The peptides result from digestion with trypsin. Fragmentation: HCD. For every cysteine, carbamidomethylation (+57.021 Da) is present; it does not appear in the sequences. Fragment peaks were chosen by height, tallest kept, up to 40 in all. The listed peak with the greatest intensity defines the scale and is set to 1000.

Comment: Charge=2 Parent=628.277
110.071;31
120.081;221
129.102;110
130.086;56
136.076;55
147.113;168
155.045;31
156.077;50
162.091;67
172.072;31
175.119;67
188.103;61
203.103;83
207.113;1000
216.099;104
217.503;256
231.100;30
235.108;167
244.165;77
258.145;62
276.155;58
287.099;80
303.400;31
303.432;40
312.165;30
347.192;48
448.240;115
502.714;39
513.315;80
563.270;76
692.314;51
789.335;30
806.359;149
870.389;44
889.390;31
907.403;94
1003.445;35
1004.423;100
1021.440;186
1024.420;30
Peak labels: {"147.113": "y1 +K", "276.155": "y2 +E", "347.192": "y3 +A", "448.240": "y4 +T", "563.270": "y5 +D", "692.314": "y6 +E", "806.359": "y7 +N", "907.403": "y8 +T", "1021.440": "y9 +N", "235.108": "b2 +SF", "129.102": "y1-H2O", "130.086": "y1-NH3", "258.145": "y2-H2O", "789.335": "y7-NH3", "889.390": "y8-H2O", "1003.445": "y9-H2O", "1004.423": "y9-NH3", "502.714": "y9-NH3++", "207.113": "a2", "188.103": "int(NT-CO)", "216.099": "int(NT)", "120.081": "imm(F)"}
Candidates, best first:
#1 SFNTNEDTAEK (confident)
Modifications: none; Formula: C51H78N14O23; Theoretical neutral mass: 1254.5364 Da; Explained intensity: 73%; Bonds covered: 9 of 10; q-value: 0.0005; Observed mass: 1254.539 Da